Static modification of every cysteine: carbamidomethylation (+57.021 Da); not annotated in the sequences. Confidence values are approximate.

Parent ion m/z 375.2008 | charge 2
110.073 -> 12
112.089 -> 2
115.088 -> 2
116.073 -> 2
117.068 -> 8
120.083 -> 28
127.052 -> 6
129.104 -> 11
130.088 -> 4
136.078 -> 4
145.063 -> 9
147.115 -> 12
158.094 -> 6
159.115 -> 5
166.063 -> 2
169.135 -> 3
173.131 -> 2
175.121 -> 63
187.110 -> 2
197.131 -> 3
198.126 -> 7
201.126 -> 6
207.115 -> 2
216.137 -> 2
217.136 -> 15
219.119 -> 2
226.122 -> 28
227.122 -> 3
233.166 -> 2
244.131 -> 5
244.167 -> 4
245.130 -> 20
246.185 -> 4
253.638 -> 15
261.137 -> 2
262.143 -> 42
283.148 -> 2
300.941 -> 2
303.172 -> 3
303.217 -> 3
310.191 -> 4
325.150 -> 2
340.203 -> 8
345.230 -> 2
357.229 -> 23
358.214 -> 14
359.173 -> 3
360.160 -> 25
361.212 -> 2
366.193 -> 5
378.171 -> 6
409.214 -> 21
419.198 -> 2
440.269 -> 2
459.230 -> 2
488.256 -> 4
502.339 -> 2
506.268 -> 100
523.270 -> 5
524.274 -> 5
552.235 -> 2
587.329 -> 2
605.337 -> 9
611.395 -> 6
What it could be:
1. GSVPFDK, 98%
Monoisotopic mass: 748.3756 Da
Error: +15.3 ppm
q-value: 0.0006
Taxon: Carnobacterium maltaromaticum
Precursor neutral mass: 748.387 Da
Labelled peaks: 147.115 [y1], 262.143 [y2], 409.214 [y3], 506.268 [y4], 253.638 [y4²⁺], 605.337 [y5], 303.172 [y5²⁺], 145.063 [b2], 244.131 [b3], 488.256 [b5], 129.104 [y1-H2O], 130.088 [y1-NH3], 587.329 [y5-H2O], 127.052 [b2-H2O], 226.122 [b3-H2O], 117.068 [a2], 216.137 [a3], 366.193 [parent-H2O²⁺], 159.115 [int SV-CO], 169.135 [int VP-CO], 187.110 [int SV], 197.131 [int VP], 217.136 [int PF-CO], 245.130 [int PF], 360.160 [int PFD], 459.230 [int VPFD], 120.083 [immonium F]

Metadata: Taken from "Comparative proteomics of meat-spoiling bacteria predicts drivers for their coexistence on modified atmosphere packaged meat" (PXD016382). The enzyme used for digestion was trypsin. Measured on Q Exactive HF-X (HCD).